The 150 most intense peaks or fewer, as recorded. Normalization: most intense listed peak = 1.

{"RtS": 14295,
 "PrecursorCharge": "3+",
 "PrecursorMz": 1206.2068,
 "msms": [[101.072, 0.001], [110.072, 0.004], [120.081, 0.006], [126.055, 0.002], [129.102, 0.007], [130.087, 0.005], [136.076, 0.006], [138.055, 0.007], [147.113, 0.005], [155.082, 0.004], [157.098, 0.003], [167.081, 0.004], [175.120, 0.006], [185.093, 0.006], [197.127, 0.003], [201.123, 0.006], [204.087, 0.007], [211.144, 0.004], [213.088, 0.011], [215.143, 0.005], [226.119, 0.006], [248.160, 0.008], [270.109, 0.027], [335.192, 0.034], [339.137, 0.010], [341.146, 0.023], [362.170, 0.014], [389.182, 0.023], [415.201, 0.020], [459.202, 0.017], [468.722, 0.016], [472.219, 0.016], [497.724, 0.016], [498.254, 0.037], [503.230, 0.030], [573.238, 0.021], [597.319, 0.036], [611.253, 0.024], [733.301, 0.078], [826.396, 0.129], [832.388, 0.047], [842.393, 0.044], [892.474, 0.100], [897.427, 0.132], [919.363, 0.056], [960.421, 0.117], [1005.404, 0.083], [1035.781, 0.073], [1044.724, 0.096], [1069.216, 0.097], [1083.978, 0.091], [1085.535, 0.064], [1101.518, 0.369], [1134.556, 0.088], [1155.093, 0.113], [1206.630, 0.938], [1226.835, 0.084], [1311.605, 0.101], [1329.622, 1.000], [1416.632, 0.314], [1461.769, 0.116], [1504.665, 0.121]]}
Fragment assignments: 147.113 -> y1 +K, 248.160 -> y2 +T, 335.192 -> y3 +S, 498.254 -> y4 +Y, 597.319 -> y5 +V, 826.396 -> y7 +ND, 897.427 -> y8 +A, 1101.518 -> y10 +GF, 1329.622 -> y12 +PM, 1416.632 -> y13 +S, 960.421 -> y18^2, 611.253 -> b5, 129.102 -> y1-H2O, 130.087 -> y1-NH3, 1311.605 -> y12-H2O, 155.082 -> int. GP, 157.098 -> int. GV, 167.081 -> int. SP-H2O, 185.093 -> int. SP, 201.123 -> int. TV, 213.088 -> int. PD, 270.109 -> int. GPD, 459.202 -> int. C[Carbamidomethyl]QIG, 503.230 -> int. TC[Carbamidomethyl]QI, 101.072 -> Q immonium, 120.081 -> F immonium, 136.076 -> Y immonium
Potential peptides:
- YGFNENNTVTC[Carbamidomethyl]QIGVGPDFSSPMGFANDVYSTK, fairly confident
Modifications: carbamidomethylation on C11; Chemical formula: C158H230N40O54S2; Monoisotopic mass: 3615.5922 Da; Mass error: +1.7 ppm; Bonds covered: 12 of 32; Protein's organism: Toxoplasma gondii; Measured neutral mass: 3615.599 Da; Stretches of unproven order: Y1-E5, N6-V15, G16-S20, P22-M23, G24-F25, N27-D28

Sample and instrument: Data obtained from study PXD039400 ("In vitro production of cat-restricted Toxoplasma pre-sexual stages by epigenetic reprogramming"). Organisms in this study: Homo sapiens and Toxoplasma gondii RH. Sample details: strain: RH AP2XII-1 mAID / AP2XI-2 mAID; material: infected human foreskin fibroblast cells; genotype: AP2XII-1 and AP2XI-2 conditional double knockdown (auxin-inducible degron); treatment: indole-3-acetic acid (AP2 depletion); time: 48 h; medium: DMEM with 10% fetal bovine serum. The proteins had been digested by trypsin. The experiment used Q Exactive HF as its mass spectrometer.